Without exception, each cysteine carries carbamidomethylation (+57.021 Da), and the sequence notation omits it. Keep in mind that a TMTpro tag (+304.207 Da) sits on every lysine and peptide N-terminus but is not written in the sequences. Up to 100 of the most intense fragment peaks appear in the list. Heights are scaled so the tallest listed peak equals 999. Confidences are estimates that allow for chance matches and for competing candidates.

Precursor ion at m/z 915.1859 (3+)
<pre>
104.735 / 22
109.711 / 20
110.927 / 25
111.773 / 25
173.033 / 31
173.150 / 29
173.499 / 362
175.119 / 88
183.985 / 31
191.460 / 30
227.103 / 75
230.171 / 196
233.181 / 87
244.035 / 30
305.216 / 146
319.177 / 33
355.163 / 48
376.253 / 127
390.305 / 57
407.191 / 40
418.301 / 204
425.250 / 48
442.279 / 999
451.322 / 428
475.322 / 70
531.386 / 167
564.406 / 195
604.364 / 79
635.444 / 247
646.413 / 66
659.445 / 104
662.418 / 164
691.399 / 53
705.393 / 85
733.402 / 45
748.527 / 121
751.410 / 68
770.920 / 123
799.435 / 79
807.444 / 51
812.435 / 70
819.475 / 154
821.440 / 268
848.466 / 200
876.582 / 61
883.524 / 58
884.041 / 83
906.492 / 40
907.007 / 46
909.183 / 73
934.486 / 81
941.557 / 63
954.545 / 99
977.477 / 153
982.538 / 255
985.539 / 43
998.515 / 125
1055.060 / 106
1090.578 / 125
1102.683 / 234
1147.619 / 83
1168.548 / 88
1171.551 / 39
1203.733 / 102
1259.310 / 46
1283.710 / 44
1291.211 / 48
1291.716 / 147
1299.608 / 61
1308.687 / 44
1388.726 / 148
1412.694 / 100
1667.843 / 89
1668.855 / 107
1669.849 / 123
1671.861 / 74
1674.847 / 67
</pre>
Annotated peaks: {"451.32": "y1 +K", "564.41": "y2 +I", "635.44": "y3 +A", "748.53": "y4 +L", "876.58": "y5 +Q", "1102.68": "y7 +PE", "1203.73": "y8 +T", "884.04": "y10^2 +KM", "941.56": "y11^2 +D", "376.25": "b1 +A", "475.32": "b2 +V", "604.36": "b3 +E", "733.40": "b4 +E", "977.48": "b6 +ED", "705.39": "b7^2 +K", "770.92": "b8^2 +M", "821.44": "b9^2 +T", "934.49": "b11^2 +PE", "998.52": "b12^2 +Q", "1055.06": "b13^2 +L", "1090.58": "b14^2 +A", "812.44": "b9-18^2", "909.18": "parent-18^3", "355.16": "PEQ internal", "305.22": "intact tag"}
Best match: AVEEEDKMTPEQLAIK - firm
Modified residues: only the fixed ones | Monoisotopic mass: 2742.5295 Da | Precursor error: +2.3 ppm | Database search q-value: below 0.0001 | Residues whose order the peaks leave open: P10-E11
Another precursor seems to contribute: LLQCYPPPDPAVR, 2+, precursor 915.51. Ions: y1 175.12, y4 442.28, b2 531.39, b3 659.45, y7 751.41, b4 819.48, y8 848.47, b5 982.54, b9 1388.73

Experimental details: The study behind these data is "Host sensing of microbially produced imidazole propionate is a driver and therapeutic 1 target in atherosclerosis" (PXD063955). The material is from Mus musculus. For digestion, trypsin was used. Spectra were recorded on Orbitrap Fusion using HCD fragmentation.